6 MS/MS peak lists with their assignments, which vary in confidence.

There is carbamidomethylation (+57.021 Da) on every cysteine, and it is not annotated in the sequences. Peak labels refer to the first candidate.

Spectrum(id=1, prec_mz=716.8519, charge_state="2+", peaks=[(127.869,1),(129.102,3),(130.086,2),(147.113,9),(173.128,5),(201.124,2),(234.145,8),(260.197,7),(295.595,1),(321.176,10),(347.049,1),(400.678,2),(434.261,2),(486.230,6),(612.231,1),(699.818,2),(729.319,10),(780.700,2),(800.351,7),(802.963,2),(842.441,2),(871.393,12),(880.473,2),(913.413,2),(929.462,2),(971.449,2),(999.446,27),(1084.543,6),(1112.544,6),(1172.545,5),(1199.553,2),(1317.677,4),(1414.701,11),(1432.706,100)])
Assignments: 147.113 = y1 +K, 234.145 = y2 +S, 321.176 = y3 +S, 434.261 = y4 +I, 1317.677 = y13, 486.230 = b4, 729.319 = b7 +GAD, 800.351 = b8 +A, 400.678 = b8 2+, 871.393 = b9 +A, 999.446 = b10 +Q, 1112.544 = b11 +I, 1199.553 = b12 +S, 129.102 = y1-H2O, 130.086 = y1-NH3, 929.462 = y10-H2O, 971.449 = a10, 1084.543 = a11, 1432.706 = parent, 173.128 = internal IS-CO, 201.124 = internal IS
Proposed peptide: DRVDGADAAQISSK [0.99]
Calculated mass: 1431.6954 Da; Measured neutral mass: 1431.689 Da; Cleavage: one end was not made by the enzyme

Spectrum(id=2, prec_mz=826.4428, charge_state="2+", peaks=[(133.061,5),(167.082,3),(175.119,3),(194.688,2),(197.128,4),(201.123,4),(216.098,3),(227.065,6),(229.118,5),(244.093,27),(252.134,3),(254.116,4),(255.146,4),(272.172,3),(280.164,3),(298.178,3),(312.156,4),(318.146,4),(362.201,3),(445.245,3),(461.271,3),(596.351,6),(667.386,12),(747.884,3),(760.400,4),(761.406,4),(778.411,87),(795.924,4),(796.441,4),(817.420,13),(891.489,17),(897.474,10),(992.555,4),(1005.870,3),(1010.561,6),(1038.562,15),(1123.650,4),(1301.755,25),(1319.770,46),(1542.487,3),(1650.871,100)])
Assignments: 362.201 = y3 +NTK, 461.271 = y4 +V, 778.411 = y7 +PGY, 891.489 = y8 +I, 1038.562 = y9 +F, 229.118 = b2 +LD, 201.123 = a2, 817.420 = parent-NH3 2+, 1650.871 = parent, 280.164 = internal PSI-H2O, 298.178 = internal PSI, 318.146 = internal PGY, 445.245 = internal PSIF
Proposed peptide: LDSPSIFIPGYVNTK via the M+1 peak [0.90]
Calculated mass: 1649.8665 Da; Protein: Uncharacterized protein LOC113498509 isoform X2 (LOC113498509, A0A7E5W149); Species: Trichoplusia ni; Measured neutral mass: 1650.871 Da (M+1 peak)

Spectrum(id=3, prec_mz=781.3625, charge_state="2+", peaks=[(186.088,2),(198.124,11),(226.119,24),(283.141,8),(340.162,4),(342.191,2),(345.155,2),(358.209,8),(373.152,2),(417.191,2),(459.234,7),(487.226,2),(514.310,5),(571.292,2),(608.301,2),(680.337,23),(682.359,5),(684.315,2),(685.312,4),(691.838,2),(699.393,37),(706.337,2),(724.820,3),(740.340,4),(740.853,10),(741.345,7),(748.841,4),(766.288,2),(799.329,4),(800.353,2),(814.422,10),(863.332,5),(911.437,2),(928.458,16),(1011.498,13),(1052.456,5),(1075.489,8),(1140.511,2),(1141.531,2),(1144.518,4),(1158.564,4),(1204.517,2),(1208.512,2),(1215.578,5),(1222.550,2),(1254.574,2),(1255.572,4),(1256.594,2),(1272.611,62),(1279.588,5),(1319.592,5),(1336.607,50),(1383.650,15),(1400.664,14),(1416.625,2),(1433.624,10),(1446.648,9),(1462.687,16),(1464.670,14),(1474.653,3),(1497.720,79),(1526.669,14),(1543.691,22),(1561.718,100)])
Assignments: 358.209 = y3 +PNK, 514.310 = y4 +R, 699.393 = y6 +GQ, 814.422 = y7 +D, 928.458 = y8 +N, 1075.489 = y9 +M(ox), 1222.550 = y10 +F, 1279.588 = y11 +G, 1336.607 = y12 +G, 1464.670 = y13 +Q, 226.119 = b2 +PQ, 283.141 = b3 +G, 340.162 = b4 +G, 487.226 = b5 +F, 863.332 = b8 +M(ox)ND, 1204.517 = b11 +GQR, 682.359 = y6-NH3, 911.437 = y8-NH3, 1011.498 = y9-CH4SO, 1158.564 = y10-CH4SO, 1272.611 = y12-CH4SO, 1319.592 = y12-NH3, 1400.664 = y13-CH4SO, 1446.648 = y13-H2O, 684.315 = b7-CH4SO, 198.124 = a2, 459.234 = a5, 1561.718 = parent, 342.191 = internal GQR
Proposed peptide: PQGGFM(ox)NDGQRPNK [0.99]
Calculated mass: 1560.7103 Da; Measured neutral mass: 1560.710 Da

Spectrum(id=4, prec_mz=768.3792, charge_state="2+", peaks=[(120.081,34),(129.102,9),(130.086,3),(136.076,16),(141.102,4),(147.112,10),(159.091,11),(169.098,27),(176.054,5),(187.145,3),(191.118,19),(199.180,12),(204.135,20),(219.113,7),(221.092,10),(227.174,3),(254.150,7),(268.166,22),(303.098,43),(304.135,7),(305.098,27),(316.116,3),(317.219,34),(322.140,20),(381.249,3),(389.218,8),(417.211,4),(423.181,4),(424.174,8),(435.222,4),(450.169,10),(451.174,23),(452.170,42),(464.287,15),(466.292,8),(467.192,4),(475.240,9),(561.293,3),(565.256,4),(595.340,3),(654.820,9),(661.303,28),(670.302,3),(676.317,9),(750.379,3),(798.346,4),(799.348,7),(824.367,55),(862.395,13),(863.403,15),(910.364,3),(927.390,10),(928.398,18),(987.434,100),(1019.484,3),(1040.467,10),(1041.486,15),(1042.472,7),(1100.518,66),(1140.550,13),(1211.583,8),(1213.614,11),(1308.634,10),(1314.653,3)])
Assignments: 475.240 = y3 +WNR, 661.303 = y5 +GE, 824.367 = y6 +Y, 987.434 = y7 +Y, 1100.518 = y8 +L, 1213.614 = y9 +L, 1314.653 = y10 +T, 221.092 = b2 +YG, 322.140 = b3 +T, 435.222 = b4 +L, 304.135 = b3-H2O, 417.211 = b4-H2O, 1042.472 = b9-H2O, 136.076 = Y immonium, 159.091 = W immonium
Proposed peptide: YGTLLYYGEWNR via the M+1 peak [0.90]
Calculated mass: 1533.7252 Da; Measured neutral mass: 1534.744 Da (M+1 peak)

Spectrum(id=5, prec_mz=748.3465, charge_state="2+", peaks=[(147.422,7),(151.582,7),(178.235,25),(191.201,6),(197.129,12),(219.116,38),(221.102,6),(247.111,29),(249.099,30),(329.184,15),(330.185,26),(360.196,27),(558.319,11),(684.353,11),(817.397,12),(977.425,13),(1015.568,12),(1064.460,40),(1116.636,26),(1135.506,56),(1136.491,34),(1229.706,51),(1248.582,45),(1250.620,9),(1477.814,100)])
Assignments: 558.319 = y4, 817.397 = y7 +GSD, 977.425 = y8 +C, 1064.460 = y9 +S, 1135.506 = y10 +A, 1248.582 = y11 +L, 247.111 = b2 +M(ox)V, 360.196 = b3 +L, 219.116 = a2
Proposed peptide: M(ox)VLASCGSDHFVR via the M+1 peak [0.99]
Calculated mass: 1493.6755 Da; Protein: Elongator complex protein 2 (LOC113504443, A0A7E5WQA6); Species: Trichoplusia ni; Measured neutral mass: 1494.678 Da (M+1 peak)

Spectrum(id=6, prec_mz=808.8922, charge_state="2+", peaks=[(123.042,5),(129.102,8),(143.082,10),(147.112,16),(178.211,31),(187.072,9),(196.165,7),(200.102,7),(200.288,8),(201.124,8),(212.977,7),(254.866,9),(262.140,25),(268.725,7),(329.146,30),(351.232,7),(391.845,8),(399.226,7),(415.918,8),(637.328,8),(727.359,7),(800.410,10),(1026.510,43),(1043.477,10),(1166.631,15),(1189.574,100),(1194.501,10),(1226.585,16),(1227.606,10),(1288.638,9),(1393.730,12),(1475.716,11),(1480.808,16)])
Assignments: 147.112 = y1 +K, 1026.510 = y10, 1189.574 = y11 +Y, 1288.638 = y12 +V, 143.082 = b2 +AA, 200.102 = b3 +G, 329.146 = b4 +E, 129.102 = y1-H2O, 187.072 = internal GE
Proposed peptide: AAGEVYSPVSGTITDK with a sodium ion in place of a proton (+21.982 Da); the site is not settled [0.40]
Measured neutral mass: 1615.770 Da

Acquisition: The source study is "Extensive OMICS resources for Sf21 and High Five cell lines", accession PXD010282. Species listed for the study: Spodoptera frugiperda and Trichoplusia ni. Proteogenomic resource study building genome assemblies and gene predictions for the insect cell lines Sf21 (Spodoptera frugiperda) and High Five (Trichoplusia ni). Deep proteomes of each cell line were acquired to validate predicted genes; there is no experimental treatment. Proteins were cut into peptides with trypsin. Peaks come from MaxQuant's processed lists, in which most multiply charged fragments are given as 1+.